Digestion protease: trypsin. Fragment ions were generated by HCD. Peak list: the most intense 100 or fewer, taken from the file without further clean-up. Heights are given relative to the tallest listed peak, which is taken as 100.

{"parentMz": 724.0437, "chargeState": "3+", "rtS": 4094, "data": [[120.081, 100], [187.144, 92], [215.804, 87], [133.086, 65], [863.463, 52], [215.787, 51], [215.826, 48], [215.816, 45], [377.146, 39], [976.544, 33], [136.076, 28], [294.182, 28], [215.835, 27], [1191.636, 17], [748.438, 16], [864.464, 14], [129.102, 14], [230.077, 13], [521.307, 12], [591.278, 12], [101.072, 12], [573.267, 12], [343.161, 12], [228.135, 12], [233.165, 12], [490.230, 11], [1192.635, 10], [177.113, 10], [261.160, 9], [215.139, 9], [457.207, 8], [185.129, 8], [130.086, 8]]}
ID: TINDFLFQSQIDNINLFK, probability 0.90
Modifications: none
Theoretical neutral mass: 2169.1106 Da
Intensity explained: 59%
Bond coverage: 8 of 17
Precursor neutral mass: 2169.109 Da
Fragment annotation:
ion	m/z
immonium F	120.08
a2	187.14
y7	863.46
internal-NDF	377.15
y8	976.54
y2	294.18
y10	1191.64
y6	748.44
y7+i	864.46
y1-H2O	129.10
internal-ND	230.08
y4	521.31
b5	591.28
immonium Q	101.07
b5-H2O	573.27
internal-IND	343.16
internal-IN	228.14
internal-INDF	490.23
y10+i	1192.64
y4(2+)	261.16
b2	215.14
internal-DNIN	457.21
y1-NH3	130.09